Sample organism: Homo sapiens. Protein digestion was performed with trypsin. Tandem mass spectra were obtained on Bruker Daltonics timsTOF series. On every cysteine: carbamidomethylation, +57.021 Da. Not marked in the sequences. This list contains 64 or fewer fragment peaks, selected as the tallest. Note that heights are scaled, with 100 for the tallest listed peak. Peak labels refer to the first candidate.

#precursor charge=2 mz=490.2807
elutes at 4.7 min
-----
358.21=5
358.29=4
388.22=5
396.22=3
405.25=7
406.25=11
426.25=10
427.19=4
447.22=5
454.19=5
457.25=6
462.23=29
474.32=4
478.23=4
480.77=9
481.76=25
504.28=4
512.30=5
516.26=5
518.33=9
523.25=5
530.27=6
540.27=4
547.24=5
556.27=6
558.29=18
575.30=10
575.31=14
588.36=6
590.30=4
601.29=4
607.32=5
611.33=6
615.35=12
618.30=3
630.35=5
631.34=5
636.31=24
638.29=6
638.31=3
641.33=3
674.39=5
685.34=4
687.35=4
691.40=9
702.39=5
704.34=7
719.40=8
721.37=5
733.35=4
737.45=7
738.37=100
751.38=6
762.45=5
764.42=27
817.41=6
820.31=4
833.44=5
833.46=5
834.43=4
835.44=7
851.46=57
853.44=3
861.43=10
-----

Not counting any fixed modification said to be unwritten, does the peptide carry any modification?
No, nothing to report.

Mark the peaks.
y4 462.23, y5 575.31, y6 738.37, y7 851.46, b3 405.25, b4 518.33, b6 719.40, b7 833.46, y5-NH3 558.29, y7-NH3 834.43, b3-NH3 388.22, b5-NH3 615.35, b6-NH3 702.39, parent-NH3(2+) 481.76, int. YLNS 478.23, int. LYLN 504.28

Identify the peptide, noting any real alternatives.
KLYLNSNK
Estimated probability: 0.99

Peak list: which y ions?
y4, y5, y6 and y7.

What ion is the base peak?
At m/z 738.37: y6, corresponding to the last 6 residues (YLNSNK), charge 1+.

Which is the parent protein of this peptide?
Protein flightless-1 homolog (FLII, Q13045), residues 296 to 303.